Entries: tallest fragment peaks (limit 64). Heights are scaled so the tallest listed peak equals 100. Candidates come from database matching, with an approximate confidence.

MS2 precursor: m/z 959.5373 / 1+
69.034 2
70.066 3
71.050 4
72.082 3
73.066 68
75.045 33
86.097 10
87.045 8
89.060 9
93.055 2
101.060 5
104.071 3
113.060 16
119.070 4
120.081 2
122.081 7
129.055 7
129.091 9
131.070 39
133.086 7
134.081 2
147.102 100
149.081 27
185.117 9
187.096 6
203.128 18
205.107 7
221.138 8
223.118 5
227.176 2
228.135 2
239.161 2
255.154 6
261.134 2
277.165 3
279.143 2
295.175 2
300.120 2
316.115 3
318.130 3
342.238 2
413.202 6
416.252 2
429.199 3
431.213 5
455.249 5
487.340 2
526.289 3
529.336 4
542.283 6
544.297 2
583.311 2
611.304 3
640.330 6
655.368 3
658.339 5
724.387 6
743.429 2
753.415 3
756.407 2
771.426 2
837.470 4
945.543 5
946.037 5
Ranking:
1) SETILGGLGL [0.90]
PTMs: none
Explained intensity: 9%
Backbone bonds with an ion: 5 of 9
Neutral mass: 958.530 Da
Order not shown by the fragments: S1-T3, G9-L10
Interpreted peaks: 416.252: y5+ | 529.336: y6+ | 318.130: b3+ | 431.213: b4+ | 544.297: b5+ | 658.339: b7+ | 771.426: b8+ | 526.289: b5-H2O+ | 583.311: b6-H2O+ | 640.330: b7-H2O+ | 753.415: b8-H2O+ | 743.429: a8+ | 86.097: immonium L/I

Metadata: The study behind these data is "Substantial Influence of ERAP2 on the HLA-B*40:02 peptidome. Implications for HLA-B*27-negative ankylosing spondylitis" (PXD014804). Sample origin: Homo sapiens. Conditions of this sample: strain: HMy2.C1R transfected with HLA-B*40:02; material: B lymphoblastoid cells; extract: HLA class I-bound peptides (W6/32 immunoaffinity, acid elution). The experiment did not involve protease digestion of the sample. Instrument: Q Exactive, HCD.